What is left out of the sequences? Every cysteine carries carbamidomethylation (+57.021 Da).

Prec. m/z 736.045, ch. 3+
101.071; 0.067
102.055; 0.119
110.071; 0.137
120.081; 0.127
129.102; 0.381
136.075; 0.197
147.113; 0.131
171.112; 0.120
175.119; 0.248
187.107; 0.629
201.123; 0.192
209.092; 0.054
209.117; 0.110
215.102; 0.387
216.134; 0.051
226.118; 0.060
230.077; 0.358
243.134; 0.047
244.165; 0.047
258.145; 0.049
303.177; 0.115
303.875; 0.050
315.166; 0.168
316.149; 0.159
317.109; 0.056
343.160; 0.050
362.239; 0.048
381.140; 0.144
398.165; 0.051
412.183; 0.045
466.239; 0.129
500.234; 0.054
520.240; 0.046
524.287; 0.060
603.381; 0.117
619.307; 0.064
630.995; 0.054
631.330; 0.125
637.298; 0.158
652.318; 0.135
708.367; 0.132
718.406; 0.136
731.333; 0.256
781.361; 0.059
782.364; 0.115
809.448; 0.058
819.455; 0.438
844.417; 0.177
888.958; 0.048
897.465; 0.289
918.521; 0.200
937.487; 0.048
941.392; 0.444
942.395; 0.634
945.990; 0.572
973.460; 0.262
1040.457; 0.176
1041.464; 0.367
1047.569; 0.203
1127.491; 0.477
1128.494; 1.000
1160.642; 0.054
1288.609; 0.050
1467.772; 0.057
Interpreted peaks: y1 at 147.113, y3 at 362.239, y5 at 603.381, y6 at 718.406, y7 at 819.455, y8 at 918.521, y9 at 1047.569, y9++ at 524.287, y10 at 1160.642, y13 at 1467.772, y16++ at 897.465, y17++ at 945.990, y17+++ at 630.995, b2 at 215.102, b3 at 316.149, b12 at 1288.609, y1-H2O at 129.102, y16-NH3++ at 888.958, y17-NH3++ at 937.487, a2 at 187.107, Q immonium at 101.071, E immonium at 102.055, Y immonium at 136.075
Call: DVTPPQTSGYIEVTDLQSKK - 99%
Share of listed intensity explained: 38%
Backbone bonds with an ion: 12 of 19
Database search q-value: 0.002
Taxon: Homo sapiens
Measured neutral mass: 2205.113 Da
Stretches of unproven order: D1-V2, P5-T7, S8-Y10, L16-Q17, S18-K19

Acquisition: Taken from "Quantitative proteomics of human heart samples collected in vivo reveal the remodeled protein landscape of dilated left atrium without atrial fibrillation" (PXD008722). The biological material was derived from Homo sapiens. Experimental condition: material: right atrium biopsy; clinical group: mitral valve regurgitation; fraction: 9. The protein sample was treated with trypsin for digestion. MS/MS on Q Exactive, fragmentation by HCD.